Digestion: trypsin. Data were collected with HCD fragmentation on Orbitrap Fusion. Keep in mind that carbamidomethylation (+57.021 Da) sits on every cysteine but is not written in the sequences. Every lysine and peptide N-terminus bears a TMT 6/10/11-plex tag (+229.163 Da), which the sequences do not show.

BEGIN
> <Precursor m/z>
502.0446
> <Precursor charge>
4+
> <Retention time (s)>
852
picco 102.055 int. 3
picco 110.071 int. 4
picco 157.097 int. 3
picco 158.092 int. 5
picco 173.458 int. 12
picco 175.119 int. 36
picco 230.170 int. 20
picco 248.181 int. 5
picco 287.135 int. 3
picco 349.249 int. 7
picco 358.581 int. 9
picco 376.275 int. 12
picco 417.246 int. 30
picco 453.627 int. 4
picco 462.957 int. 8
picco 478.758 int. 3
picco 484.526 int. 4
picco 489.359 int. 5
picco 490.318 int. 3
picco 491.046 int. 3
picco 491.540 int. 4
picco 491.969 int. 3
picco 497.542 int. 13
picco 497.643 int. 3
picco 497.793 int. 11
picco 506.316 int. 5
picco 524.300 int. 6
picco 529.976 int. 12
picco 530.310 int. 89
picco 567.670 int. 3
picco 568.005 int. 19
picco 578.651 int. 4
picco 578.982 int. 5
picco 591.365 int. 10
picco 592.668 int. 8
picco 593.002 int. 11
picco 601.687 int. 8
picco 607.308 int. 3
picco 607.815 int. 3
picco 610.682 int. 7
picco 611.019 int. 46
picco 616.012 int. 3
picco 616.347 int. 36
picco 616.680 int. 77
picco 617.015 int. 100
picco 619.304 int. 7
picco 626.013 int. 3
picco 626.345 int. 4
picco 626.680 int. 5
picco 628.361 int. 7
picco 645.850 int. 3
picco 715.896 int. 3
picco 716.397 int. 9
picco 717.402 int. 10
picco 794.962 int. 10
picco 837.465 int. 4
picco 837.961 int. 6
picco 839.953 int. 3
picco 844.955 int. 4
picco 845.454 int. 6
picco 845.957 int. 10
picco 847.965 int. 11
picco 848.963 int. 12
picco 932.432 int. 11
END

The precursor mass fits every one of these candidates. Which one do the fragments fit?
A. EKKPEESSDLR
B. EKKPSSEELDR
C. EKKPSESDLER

Candidate C, EKKPSESDLER. Matched b and y ions by option: 4 for A, 5 for B and 11 for C.

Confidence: firm
Fragment matches:
ion	m/z
E immonium	102.055
y1-17	158.092
y1	175.119
cleaved tag	230.170
y2-17	287.135
b3(3+)	358.581
y3	417.246
b6(3+)	462.957
b7(3+)	491.969
precursor-18(4+)	497.542
precursor-18(4+)+i	497.793
b8(3+)	530.310
b9(3+)	568.005
b10(3+)	611.019
y5	619.304
b8(2+)	794.962
y8	932.432